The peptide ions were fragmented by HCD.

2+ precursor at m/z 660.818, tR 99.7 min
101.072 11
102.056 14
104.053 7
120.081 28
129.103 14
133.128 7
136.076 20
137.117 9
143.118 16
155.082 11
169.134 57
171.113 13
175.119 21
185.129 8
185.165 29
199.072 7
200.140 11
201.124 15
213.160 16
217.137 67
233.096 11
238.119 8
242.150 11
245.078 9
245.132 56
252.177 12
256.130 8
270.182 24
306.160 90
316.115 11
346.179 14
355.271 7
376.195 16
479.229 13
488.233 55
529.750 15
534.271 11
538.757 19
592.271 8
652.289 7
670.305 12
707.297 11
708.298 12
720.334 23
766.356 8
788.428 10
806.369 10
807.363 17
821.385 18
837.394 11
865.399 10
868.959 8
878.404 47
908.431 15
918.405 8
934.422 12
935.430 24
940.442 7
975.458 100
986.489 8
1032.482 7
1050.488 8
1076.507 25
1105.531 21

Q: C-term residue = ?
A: R, arginine.

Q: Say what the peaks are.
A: 175.119 [y1 +R]; 306.160 [y2 +M]; 534.271 [y4 +LD]; 720.334 [y6 +GE]; 821.385 [y7 +T]; 878.404 [y8 +G]; 975.458 [y9 +P]; 488.233 [y9^2]; 1076.507 [y10 +T]; 538.757 [y10^2]; 245.132 [b2 +LM]; 346.179 [b3 +T]; 479.229 [y9-H2O^2]; 529.750 [y10-H2O^2]; 217.137 [a2]; 155.082 [internal PG]; 233.096 [internal MT]; 238.119 [internal TPG-H2O]; 256.130 [internal TPG]; 102.056 [imm E]; 104.053 [imm M]

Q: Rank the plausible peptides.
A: LMTPGTGELDMR 0.99

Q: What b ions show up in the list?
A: b2 and b3.

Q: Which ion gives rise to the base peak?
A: That peak, m/z 975.458, is y9: the last 9 residues (PGTGELDMR), charge 1+.

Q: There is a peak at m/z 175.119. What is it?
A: Ion y1 is the peak at m/z 175.119: the last residue (R), charge 1+.

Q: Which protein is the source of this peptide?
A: Pre-mRNA-processing factor 6 (PRPF6, O94906), residues 230 to 241.